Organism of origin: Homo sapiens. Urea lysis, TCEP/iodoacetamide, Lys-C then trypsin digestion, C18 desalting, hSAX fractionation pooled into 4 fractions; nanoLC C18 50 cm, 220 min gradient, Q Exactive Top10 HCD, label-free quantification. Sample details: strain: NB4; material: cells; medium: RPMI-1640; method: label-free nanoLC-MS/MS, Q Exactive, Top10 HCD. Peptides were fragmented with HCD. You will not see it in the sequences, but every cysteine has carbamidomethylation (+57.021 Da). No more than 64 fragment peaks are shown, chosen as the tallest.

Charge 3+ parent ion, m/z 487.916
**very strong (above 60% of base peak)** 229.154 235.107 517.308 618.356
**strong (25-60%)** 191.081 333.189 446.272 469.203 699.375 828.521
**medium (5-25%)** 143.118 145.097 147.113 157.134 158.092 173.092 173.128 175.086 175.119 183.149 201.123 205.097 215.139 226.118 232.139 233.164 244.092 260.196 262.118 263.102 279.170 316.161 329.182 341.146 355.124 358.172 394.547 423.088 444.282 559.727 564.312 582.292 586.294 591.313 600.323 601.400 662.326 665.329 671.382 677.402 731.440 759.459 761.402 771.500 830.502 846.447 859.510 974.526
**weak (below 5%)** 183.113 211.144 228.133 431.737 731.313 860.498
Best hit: DFPQDQLTALTGR
Posterior probability: 99%
PTMs: none | Molecular formula: C63H100N18O22 | Share of listed intensity explained: 52% | Backbone bonds with an ion: 9 of 12 | Protein: Malate dehydrogenase, mitochondrial (MDH2, P40926)
Assignments:
145.097	internal TA-28
158.092	y1-17
173.092	internal TA
175.119	y1
215.139	internal LT
226.118	internal PQ
232.139	y2
235.107	a2
244.092	internal QD
263.102	b2
316.161	y3-17
333.189	y3
341.146	internal PQD
446.272	y4
469.203	internal PQDQ
517.308	y5
582.292	internal PQDQL
591.313	y11-18(2+)
600.323	y11(2+)
618.356	y6
731.440	y7
974.526	y9